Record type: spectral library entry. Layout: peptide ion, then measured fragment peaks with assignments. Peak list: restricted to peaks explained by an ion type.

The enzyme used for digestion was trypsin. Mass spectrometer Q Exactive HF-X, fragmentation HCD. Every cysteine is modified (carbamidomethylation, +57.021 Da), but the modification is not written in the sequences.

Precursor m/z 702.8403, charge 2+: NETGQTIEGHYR
peak 101.073 I=0.08 Imm-Q,
peak 102.057 I=0.09 Imm-E,
peak 159.079 I=0.06 int(TG),
peak 175.121 I=0.30 y1,
peak 186.090 I=0.06 int(GQ),
peak 216.101 I=0.48 a2,
peak 226.087 I=0.25 b2-H2O,
peak 244.096 I=1.00 b2,
peak 287.141 I=0.18 int(TGQ),
peak 327.134 I=0.08 b3-H2O,
peak 328.123 I=0.07 b3-NH3,
peak 338.188 I=0.23 y2,
peak 345.146 I=0.30 b3,
peak 384.159 I=0.09 b4-H2O,
peak 402.168 I=0.07 b4,
peak 475.247 I=0.09 y3,
peak 493.749 I=0.08 y8-NH3++,
peak 502.256 I=0.06 y8++,
peak 530.231 I=0.13 b5,
peak 530.774 I=0.18 y9++,
peak 532.269 I=0.72 y4,
peak 572.294 I=0.17 y10-H2O++,
peak 581.294 I=0.50 y10++,
peak 661.315 I=0.64 y5,
peak 693.831 I=0.10 p-H2O++,
peak 774.394 I=0.40 y6,
peak 875.448 I=0.80 y7,
peak 1003.512 I=0.17 y8,
peak 1060.534 I=0.82 y9,
peak 1161.582 I=0.69 y10
Posterior probability: 99%

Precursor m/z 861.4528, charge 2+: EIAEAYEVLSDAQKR
peak 175.121 I=0.40 y1,
peak 215.142 I=0.85 a2,
peak 243.137 I=0.60 b2,
peak 272.127 I=0.55 int(AEA),
peak 296.163 I=0.33 b3-H2O,
peak 314.175 I=0.39 b3,
peak 385.212 I=0.15 int(IAEA),
peak 425.208 I=0.23 b4-H2O,
peak 443.220 I=0.31 b4,
peak 496.242 I=0.25 b5-H2O,
peak 502.316 I=0.47 y4,
peak 514.254 I=0.32 b5,
peak 617.343 I=0.36 y5,
peak 640.347 I=0.22 y11++,
peak 704.379 I=0.96 y6,
peak 740.385 I=0.44 y13++,
peak 806.368 I=0.14 b7,
peak 817.465 I=1.00 y7,
peak 852.446 I=0.38 p-H2O++,
peak 852.936 I=0.38 p-NH3++,
peak 916.534 I=0.71 y8,
peak 1045.578 I=0.90 y9,
peak 1208.644 I=0.88 y10,
peak 1279.675 I=0.50 y11,
peak 1408.737 I=0.23 y12,
peak 1479.770 I=0.22 y13
Posterior probability: 99%

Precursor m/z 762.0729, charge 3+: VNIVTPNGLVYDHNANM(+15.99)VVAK
peak 129.104 I=0.05 y1-H2O,
peak 147.115 I=0.05 y1,
peak 185.168 I=0.06 int(IV-CO),
peak 186.126 I=0.05 a2,
peak 197.095 I=0.11 b2-NH3,
peak 200.142 I=0.09 y2-H2O,
peak 201.126 I=0.05 y2-NH3,
peak 213.163 I=0.05 int(IV),
peak 214.121 I=1.00 b2,
peak 218.153 I=0.09 y2,
peak 228.137 I=0.08 int(NI),
peak 270.186 I=0.03 int(GLV),
peak 299.211 I=0.04 a3,
peak 314.212 I=0.03 int(IVT),
peak 317.222 I=0.06 y3,
peak 327.207 I=0.44 b3,
peak 382.215 I=0.03 int(PNGL),
peak 416.292 I=0.11 y4,
peak 426.275 I=0.05 b4,
peak 428.259 I=0.04 int(NIVT),
peak 527.328 I=0.03 b5,
peak 773.899 I=0.05 y14++,
peak 847.449 I=0.12 y16-CH4SO++,
peak 862.461 I=0.03 y8,
peak 870.928 I=0.06 y16-NH3++,
peak 879.447 I=0.48 y16++,
peak 897.970 I=0.10 y17-CH4SO++,
peak 921.458 I=0.06 y17-NH3++,
peak 929.973 I=0.34 y17++,
peak 971.002 I=0.03 y18-NH3++,
peak 979.510 I=0.19 y18++,
peak 999.516 I=0.04 y9,
peak 1036.042 I=0.07 y19++,
peak 1114.543 I=0.04 y10,
peak 1277.618 I=0.09 y11,
peak 1376.668 I=0.05 y12
Posterior probability: 99%

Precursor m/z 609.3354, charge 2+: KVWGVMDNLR
peak 101.109 I=0.06 a1,
peak 159.094 I=0.09 Imm-W,
peak 175.121 I=0.14 y1,
peak 210.163 I=0.05 b2-H2O,
peak 211.146 I=0.05 b2-NH3,
peak 228.174 I=0.13 b2,
peak 288.207 I=0.12 y2,
peak 402.252 I=0.16 y3,
peak 414.255 I=0.07 b3,
peak 487.238 I=0.08 y8-NH3++,
peak 517.280 I=0.05 y4,
peak 648.322 I=0.16 y5,
peak 804.414 I=0.43 y7,
peak 990.496 I=1.00 y8,
peak 1089.566 I=0.26 y9
Posterior probability: 99%